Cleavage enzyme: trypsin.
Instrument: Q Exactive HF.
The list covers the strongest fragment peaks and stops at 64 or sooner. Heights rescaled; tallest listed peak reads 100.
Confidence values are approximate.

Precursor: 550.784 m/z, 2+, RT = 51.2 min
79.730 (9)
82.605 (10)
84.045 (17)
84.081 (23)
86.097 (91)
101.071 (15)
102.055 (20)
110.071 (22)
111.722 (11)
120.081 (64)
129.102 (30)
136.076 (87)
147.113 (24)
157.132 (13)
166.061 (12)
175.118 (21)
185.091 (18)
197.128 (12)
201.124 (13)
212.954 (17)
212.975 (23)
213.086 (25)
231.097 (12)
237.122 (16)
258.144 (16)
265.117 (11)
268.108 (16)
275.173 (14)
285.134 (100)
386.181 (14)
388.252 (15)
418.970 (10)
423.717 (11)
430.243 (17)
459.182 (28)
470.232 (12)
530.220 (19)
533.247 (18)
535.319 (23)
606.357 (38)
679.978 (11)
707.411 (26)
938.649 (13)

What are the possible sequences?
1. ETYTAFLQK, 99%

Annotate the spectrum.
ion	m/z
E-H2O immonium	84.045
K-NH3 immonium	84.081
L/I immonium	86.097
Q immonium	101.071
a1	102.055
F immonium	120.081
y1-H2O	129.102
Y immonium	136.076
y1	147.113
b2-H2O	213.086
b2	231.097
int TY-CO	237.122
y2-NH3	258.144
int TY	265.117
y2	275.173
y3	388.252
y4	535.319
y5	606.357
y6	707.411